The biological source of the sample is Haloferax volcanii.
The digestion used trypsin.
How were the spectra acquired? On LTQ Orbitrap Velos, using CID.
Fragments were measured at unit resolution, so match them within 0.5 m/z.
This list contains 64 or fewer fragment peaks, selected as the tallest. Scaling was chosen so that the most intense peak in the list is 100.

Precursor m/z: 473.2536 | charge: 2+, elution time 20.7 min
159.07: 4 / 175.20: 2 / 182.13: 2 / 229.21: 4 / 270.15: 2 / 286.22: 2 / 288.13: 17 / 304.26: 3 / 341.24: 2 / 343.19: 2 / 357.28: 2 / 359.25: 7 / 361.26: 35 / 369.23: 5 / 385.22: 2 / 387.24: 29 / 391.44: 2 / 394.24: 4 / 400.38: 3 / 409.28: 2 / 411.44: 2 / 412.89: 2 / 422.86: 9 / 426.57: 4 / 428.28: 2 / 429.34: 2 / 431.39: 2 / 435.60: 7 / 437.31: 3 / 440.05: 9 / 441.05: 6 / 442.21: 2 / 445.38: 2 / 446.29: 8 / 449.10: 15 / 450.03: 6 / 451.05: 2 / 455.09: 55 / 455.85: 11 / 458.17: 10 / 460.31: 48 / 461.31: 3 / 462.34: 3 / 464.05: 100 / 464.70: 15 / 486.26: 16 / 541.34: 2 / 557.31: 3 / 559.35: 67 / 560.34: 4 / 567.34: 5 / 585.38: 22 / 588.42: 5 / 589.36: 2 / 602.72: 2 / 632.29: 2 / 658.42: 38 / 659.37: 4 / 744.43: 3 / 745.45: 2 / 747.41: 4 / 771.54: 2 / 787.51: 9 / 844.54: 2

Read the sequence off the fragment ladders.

Neutral mass 944.493 Da (precursor m/z 473.2536, 2+).

y series, C-terminal end first, starting from the mass of water plus a proton (19.018):
y1 175.20: +156.18 = R
y2 304.26: +129.06 = E
y3 361.26: +57.00 = G
y4 460.31: +99.05 = V
y5 559.35: +99.04 = V
y6 658.42: +99.07 = V
y7 787.51: +129.09 = E
y8 844.54: +57.03 = G
What remains between the final y ion and the whole peptide (MH+)? 100.96 = T

The b series goes from the N-terminus, and its starting value is a proton (1.007):
b2 159.07: +158.06 = a gap that could be A + S, or G + T
b3 288.13: +129.06 = E
b4 387.24: +99.11 = V
b5 486.26: +99.02 = V
b6 585.38: +99.12 = V
b 771.54: +186.16 = a gap that could be W, or A + D, or E + G, or S + V
Step from the last b ion to MH+ less water: 155.95 = R

Matched to TGEVVVGER, 944.493 Da calc.

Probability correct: 99%
Assigned peaks: 464.05 (precursor-H2O++), 559.35 (y5), 460.31 (y4), 658.42 (y6), 361.26 (y3), 387.24 (b4), 585.38 (b6), 288.13 (b3), 486.26 (b5), 422.86 (y8++), 787.51 (y7), 359.25 (a4), 567.34 (b6-H2O), 369.23 (b4-H2O), 159.07 (b2), 560.34 (y5 13C), 394.24 (y7++), 659.37 (y6 13C), 461.31 (y4 13C), 304.26 (y2), 844.54 (y8), 771.54 (b8), 175.20 (y1)